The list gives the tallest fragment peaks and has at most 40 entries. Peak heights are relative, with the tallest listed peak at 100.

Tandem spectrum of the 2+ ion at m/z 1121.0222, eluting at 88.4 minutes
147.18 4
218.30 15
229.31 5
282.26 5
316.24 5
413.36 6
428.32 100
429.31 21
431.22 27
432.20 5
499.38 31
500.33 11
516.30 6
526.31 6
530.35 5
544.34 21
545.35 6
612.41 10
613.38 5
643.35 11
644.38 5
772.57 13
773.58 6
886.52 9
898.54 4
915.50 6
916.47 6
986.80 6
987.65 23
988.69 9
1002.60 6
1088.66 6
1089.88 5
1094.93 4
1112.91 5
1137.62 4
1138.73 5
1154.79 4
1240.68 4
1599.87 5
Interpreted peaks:
y(4) 428.32
y(5) 499.38
b(4) 431.22
y(9) 987.65
b(5) 544.34
y(4) iso1 429.31
y(2) 218.30
y(7) 772.57
b(6) 643.35
y(5) iso1 500.33
y(6) 612.41
y(8) 886.52
y(9) iso1 988.69
a(5) 516.30
y(10) 1088.66
y(7) iso1 773.58
b(4)-H2O 413.36
b(5)-H2O 526.31
b(10) 1002.60
b(9) 915.50
b(5) iso1 545.35
b(6) iso1 644.38
b(3) 316.24
b(4) iso1 432.20
y(6) iso1 613.38
b(9)-NH3 898.54
y(1) 147.18
Call: SDLDIVSNASC(triox)TTNC(cam)LAPLAK
ID confidence: 0.90
Also possible: none in contention
Precursor mass error: -0.1 ppm
Cleavages seen: 15 of 20
Observed mass: 2240.030 Da
Order not fixed by the main ion series: S1-L3, S7-A9, P18-L19

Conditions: Biological source: Arabidopsis thaliana. Sample details: material: seedlings; time: 10 days old. Digestion protease: trypsin. What were the spectra measured on? Orbitrap Fusion. Low-resolution MS/MS; allow 0.5 m/z on fragment masses.